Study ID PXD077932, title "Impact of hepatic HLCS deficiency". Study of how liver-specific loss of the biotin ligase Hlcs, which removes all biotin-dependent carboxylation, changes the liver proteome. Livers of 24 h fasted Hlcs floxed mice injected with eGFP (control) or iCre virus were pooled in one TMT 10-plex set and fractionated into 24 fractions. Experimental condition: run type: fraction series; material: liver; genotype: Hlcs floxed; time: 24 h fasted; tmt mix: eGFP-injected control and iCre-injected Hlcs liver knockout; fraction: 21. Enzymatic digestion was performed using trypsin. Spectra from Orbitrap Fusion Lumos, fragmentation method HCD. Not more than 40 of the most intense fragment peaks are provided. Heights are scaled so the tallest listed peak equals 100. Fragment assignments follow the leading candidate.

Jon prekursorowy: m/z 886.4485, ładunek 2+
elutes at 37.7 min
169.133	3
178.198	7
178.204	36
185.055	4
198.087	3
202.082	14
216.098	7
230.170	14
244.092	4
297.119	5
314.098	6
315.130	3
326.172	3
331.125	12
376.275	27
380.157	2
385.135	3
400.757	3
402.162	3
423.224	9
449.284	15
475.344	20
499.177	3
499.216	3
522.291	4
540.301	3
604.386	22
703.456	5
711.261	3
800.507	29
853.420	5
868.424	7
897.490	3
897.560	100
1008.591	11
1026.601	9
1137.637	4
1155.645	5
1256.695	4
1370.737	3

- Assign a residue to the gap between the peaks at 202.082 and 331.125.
  They sit 129.043 apart, and that matches glutamate (E) (residue mass 129.043).

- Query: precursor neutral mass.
  Subtract 1.00728 from the m/z and multiply the result by 2: 1770.882 Da.

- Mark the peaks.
  185.055 b_2-NH3, 198.087 NT-H2O internal, 202.082 b_2, 216.098 NT internal, 230.170 intact tag, 244.092 NE internal, 297.119 NEA-H2O internal, 314.098 b_3-NH3, 315.130 NEA internal, 326.172 PVE internal, 331.125 b_3, 376.275 y_1, 385.135 b_4-NH3, 402.162 b_4, 423.224 EPPV internal, 475.344 y_2, 499.177 b_5-NH3, 522.291 PPVEV internal, 604.386 y_3, 703.456 y_4, 800.507 y_5, 897.560 y_6, 1008.591 y_7-H2O, 1026.601 y_7, 1137.637 y_8-H2O, 1155.645 y_8, 1256.695 y_9, 1370.737 y_10

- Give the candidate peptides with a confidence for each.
  SNEANTEEPPVEVK(+229.16)
Certainty: near certain

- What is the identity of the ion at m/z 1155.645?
  m/z 1155.645 represents y_8, namely the last 8 residues (EEPPVEVK), charge 1+.

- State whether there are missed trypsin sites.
  No.

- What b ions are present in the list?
  b2, b3 and b4.

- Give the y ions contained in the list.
  y1, y2, y3, y4, y5, y6, y7, y8, y9 and y10.